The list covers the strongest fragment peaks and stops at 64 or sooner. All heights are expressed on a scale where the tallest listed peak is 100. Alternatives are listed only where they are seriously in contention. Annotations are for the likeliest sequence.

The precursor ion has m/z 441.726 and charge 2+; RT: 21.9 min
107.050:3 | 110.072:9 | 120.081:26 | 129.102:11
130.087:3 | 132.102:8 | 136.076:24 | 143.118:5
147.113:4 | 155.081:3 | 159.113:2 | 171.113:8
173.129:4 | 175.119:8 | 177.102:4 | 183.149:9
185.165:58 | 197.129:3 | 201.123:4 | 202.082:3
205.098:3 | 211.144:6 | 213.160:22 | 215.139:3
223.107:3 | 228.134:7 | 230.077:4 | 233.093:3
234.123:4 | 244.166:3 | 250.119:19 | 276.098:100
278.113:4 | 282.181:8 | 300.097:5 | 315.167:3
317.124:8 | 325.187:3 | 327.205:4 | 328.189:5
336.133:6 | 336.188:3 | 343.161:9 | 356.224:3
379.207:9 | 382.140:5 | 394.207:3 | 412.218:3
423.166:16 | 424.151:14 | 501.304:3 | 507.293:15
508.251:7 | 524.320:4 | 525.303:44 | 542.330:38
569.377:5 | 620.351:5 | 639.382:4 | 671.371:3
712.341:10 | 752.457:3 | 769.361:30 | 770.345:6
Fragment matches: {"175.119": "y1+ +R", "379.207": "y3+ +GF", "508.251": "y4+ +E", "712.341": "y6+ +GF", "769.361": "y7+ +G", "171.113": "b2+ +LG", "228.134": "b3+ +G", "143.118": "a2+", "120.081": "imm(F)"}
Assignment: LGGFEGFR
Reliability: 99%
Calculated mass: 881.4396 Da; Intensity explained: 17%; Protein match: ATP-dependent 6-phosphofructokinase subunit alpha (PFK1, P16861); Position in protein: 690-697; Organism: Saccharomyces cerevisiae; Peptide ends: one end was not made by the enzyme

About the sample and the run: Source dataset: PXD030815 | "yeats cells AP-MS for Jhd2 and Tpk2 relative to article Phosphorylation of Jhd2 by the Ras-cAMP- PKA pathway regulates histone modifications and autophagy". Derived from Saccharomyces cerevisiae. Conditions of this sample: material: affinity-purified protein complexes from cell lysate; medium: YPD rich medium; time: grown to OD600 1.0; extract: anti-FLAG or IgG bead affinity purification, on-bead trypsin digest. Digestion was done with trypsin. Fragmentation: HCD; instrument: Q Exactive HF.